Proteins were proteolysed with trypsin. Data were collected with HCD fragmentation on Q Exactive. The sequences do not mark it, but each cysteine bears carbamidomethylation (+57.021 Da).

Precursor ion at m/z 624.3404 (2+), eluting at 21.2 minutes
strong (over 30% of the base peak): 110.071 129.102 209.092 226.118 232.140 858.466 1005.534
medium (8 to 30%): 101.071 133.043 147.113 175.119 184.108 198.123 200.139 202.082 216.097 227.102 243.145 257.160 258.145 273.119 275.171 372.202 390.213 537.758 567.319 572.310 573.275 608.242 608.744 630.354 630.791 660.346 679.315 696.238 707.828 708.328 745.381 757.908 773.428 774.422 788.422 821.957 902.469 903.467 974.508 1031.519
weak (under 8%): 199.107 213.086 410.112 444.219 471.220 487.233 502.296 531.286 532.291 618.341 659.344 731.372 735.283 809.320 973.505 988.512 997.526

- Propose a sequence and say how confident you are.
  {"NKFLDQNLQK": "secure, 99%"}

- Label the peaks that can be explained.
  147.11 is y_1, 275.17 is y_2, 502.30 is y_4, 630.35 is y_5, 745.38 is y_6, 858.47 is y_7, 1005.53 is y_8, 567.32 is y_9^2+, 243.15 is b_2, 390.21 is b_3, 973.51 is b_8, 129.10 is y_1-H2O, 257.16 is y_2-H2O, 258.15 is y_2-NH3, 988.51 is y_8-NH3, 226.12 is b_2-NH3, 372.20 is b_3-H2O, 471.22 is int(LDQN), 101.07 is imm(Q)